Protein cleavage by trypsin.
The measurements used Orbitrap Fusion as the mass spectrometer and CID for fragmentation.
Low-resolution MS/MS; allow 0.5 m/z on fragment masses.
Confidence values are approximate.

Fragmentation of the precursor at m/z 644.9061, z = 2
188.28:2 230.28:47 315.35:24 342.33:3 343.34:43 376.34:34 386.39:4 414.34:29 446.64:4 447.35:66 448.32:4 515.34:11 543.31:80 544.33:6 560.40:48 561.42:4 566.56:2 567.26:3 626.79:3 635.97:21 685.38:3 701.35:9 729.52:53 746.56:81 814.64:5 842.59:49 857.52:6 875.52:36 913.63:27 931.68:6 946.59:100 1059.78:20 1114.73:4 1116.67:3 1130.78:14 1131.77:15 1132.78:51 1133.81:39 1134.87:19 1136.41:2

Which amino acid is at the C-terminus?
It is lysine (K).

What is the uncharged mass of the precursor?
It is 1287.798 Da, since (m/z − 1.00728) × 2 gives that value.

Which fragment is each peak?
y1	376.34
y2	447.35
y3	560.40
y4	746.56
y5	875.52
y6	946.59
b1	343.34
b2	414.34
b3	543.31
b4	729.52
b5	842.59
b6	913.63
y5-H2O	857.52
a1	315.35
a2	386.39
a3	515.34
a5	814.64
prec-H2O++	635.97
y2 M+1	448.32
b3 M+1	544.33
y3 M+1	561.42

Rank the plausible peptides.
(tmt)-IAEWIAK(tmt) (90%); or (tmt)-LAEWIAK(tmt) (5%)
I/L variants: identical fragment masses.

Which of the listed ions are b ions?
b1, b2, b3, b4, b5 and b6.

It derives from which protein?
Glutathione S-transferase (PAPYR_4971, A0ABQ8UN82), residues 553 to 559; number of other genes with the same peptide: 1.

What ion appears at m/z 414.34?
The signal at m/z 414.34 is annotated b2: the first 2 residues (IA), charge 1+.

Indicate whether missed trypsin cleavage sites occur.
No site was missed.